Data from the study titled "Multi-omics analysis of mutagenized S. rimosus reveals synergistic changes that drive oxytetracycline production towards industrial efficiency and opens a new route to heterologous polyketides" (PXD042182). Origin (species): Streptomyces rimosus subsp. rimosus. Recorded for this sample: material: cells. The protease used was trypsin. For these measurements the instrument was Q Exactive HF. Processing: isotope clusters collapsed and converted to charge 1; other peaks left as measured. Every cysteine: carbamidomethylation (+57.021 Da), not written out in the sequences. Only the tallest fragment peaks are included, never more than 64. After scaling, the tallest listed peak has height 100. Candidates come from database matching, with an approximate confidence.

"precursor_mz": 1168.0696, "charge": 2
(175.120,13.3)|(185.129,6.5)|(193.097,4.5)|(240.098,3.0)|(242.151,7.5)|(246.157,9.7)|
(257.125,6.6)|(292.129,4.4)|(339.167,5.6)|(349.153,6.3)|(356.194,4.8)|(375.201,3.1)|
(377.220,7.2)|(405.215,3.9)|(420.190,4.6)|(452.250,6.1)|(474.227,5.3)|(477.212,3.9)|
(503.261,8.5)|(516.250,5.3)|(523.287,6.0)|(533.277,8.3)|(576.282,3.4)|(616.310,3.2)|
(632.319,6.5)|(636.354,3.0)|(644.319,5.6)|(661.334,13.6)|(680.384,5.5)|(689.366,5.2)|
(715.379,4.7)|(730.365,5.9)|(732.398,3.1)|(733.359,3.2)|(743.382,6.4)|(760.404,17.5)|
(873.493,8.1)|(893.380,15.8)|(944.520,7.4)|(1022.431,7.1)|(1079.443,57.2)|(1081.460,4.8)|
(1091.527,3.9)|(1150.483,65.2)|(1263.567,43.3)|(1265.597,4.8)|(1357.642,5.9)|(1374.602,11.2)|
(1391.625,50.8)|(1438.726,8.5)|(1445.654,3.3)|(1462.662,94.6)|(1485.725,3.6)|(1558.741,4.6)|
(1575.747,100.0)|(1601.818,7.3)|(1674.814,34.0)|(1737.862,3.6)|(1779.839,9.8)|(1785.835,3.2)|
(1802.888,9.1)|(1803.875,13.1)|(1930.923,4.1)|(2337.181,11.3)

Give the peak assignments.
y1 +R: 175.120
y2 +A: 246.157
y3 +E: 375.201
y4 +Q: 503.261
y6 +TE: 733.359
y7 +C: 893.380
y8 +E: 1022.431
y9 +G: 1079.443
y10 +A: 1150.483
y11 +L: 1263.567
y12 +Q: 1391.625
y13 +A: 1462.662
y14 +L: 1575.747
y15 +V: 1674.814
y16 +Q: 1802.888
y17 +Q: 1930.923
b2 +AL: 185.129
b3 +G: 242.151
b4 +Y: 405.215
b5 +Q: 533.277
b6 +Q: 661.334
b7 +V: 760.404
b8 +L: 873.493
b9 +A: 944.520
y12-NH3: 1374.602
y13-NH3: 1445.654
y16-NH3: 1785.835
b5-NH3: 516.250
b7-NH3: 743.382
a4: 377.220
int. QQ: 257.125
int. YQ: 292.129
int. GYQ: 349.153
int. QQV: 356.194
int. YQQ: 420.190
int. GYQQ: 477.212

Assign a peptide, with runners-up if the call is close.
ALGYQQVLAQLAGECTEQEAR (0.99)

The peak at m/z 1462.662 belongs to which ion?
The m/z 1462.662 peak is y13, meaning the last 13 residues (AQLAGECTEQEAR), charge 1+.

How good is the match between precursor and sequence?
m/z (calc) = 1168.0710; error = -1.2 ppm.

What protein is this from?
tRNA dimethylallyltransferase (miaA, A0ABY3YYZ5), residues 241 to 261.